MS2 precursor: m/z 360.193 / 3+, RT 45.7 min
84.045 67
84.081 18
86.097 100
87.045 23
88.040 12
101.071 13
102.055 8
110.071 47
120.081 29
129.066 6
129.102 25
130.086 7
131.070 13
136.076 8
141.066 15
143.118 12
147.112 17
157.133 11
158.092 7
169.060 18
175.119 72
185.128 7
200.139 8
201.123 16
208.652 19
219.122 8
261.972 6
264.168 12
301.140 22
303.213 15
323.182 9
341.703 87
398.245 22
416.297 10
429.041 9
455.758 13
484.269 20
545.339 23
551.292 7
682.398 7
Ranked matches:
1) [-17.0265]-QGDIHELKR - 99%
PTMs: cyclisation to pyroglutamate on the N-terminus | Cleavages seen: 8 of 8 | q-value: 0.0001 | From protein: Keratin, type I cytoskeletal 23 (KRT23, Q9C075) | Protein's organism: Homo sapiens | Measured neutral mass: 1077.557 Da
Marked peaks:
| m/z | ion |
|---|---|
| 84.045 | a1 |
| 84.081 | Imm-K-17 |
| 86.097 | Imm-L/I |
| 88.040 | Imm-D |
| 101.071 | Imm-Q |
| 102.055 | Imm-E |
| 110.071 | Imm-H |
| 141.066 | a2 |
| 158.092 | y1-17 |
| 169.060 | b2 |
| 175.119 | y1 |
| 200.139 | y3-17^2 |
| 208.652 | y3^2 |
| 264.168 | y4-18^2 |
| 303.213 | y2 |
| 323.182 | y8^3 |
| 341.703 | y5^2 |
| 398.245 | y6^2 |
| 416.297 | y3 |
| 455.758 | y7^2 |
| 484.269 | y8^2 |
| 545.339 | y4 |
| 682.398 | y5 |

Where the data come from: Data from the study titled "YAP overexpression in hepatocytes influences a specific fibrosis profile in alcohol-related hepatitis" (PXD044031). The sample comes from Homo sapiens. Digestion was done with trypsin. Instrument: Q Exactive Plus (fragmentation by HCD).